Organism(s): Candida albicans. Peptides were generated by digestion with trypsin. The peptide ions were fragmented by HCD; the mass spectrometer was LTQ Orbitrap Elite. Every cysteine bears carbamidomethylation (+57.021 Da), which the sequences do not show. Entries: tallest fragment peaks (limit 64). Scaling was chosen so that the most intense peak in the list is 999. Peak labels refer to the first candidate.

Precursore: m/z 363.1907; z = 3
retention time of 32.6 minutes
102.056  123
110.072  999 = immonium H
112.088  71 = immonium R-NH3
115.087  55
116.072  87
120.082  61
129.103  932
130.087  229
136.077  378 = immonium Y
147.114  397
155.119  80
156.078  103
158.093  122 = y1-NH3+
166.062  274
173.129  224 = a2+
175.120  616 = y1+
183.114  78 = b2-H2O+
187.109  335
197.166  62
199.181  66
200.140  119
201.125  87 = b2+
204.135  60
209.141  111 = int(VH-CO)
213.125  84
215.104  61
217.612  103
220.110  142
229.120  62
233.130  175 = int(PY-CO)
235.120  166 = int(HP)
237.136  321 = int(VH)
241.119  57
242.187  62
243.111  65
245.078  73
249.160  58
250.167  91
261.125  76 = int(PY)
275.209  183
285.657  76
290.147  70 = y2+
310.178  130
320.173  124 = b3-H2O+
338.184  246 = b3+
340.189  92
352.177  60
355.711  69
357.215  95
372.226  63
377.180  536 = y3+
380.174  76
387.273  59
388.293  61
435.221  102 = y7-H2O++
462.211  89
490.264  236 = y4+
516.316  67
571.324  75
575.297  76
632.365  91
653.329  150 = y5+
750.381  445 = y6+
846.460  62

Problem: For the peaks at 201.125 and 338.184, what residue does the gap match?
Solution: gap=137.059; residue=histidine (H); residue mass=137.059

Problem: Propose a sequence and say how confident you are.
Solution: {"TVHPYLSDR": 0.99}
Another precursor seems to contribute: KLDVDEIKK/3 at m/z 363.22, with 147.114 -> y1+, 242.187 -> b2+, 275.209 -> y2+, 357.215 -> b3+, 388.293 -> y3+, 632.365 -> y5+, 846.460 -> y7+